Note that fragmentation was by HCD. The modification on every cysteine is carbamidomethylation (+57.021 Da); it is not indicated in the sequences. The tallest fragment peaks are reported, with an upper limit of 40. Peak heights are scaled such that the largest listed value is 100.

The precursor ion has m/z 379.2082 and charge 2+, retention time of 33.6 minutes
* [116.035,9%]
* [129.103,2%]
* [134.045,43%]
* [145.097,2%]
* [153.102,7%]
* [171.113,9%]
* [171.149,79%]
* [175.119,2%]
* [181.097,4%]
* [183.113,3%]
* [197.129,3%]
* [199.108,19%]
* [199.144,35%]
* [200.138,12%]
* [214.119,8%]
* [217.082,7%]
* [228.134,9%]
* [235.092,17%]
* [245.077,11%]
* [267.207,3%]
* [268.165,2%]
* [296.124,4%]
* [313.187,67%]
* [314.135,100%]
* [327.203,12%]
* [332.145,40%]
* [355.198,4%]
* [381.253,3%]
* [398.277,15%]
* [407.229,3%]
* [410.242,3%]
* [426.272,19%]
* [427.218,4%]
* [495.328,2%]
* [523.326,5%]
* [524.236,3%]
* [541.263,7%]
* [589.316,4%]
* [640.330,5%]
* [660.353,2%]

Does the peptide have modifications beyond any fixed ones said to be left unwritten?
No.

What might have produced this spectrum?
VVNLPTD
Probability correct: 95%
Alternatives: n/a

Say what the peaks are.
y3-18 = 314.14, a2 = 171.15, b3 = 313.19, y1 = 134.05, y3 = 332.15, b2 = 199.14, PT internal = 199.11, b4 = 426.27, y2 = 235.09, a4 = 398.28, VNL internal = 327.20, NL-28 internal = 200.14, PT-28 internal = 171.11, y1-18 = 116.04, NL internal = 228.13, VN internal = 214.12, y2-18 = 217.08, y5-18 = 541.26, y6-18 = 640.33, b5 = 523.33, y4-18 = 427.22, PT-18 internal = 181.10, a5 = 495.33

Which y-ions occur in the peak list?
y1, y2 and y3.

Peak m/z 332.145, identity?
mz=332.145; ion=y3; description=the last 3 residues (PTD), charge 1+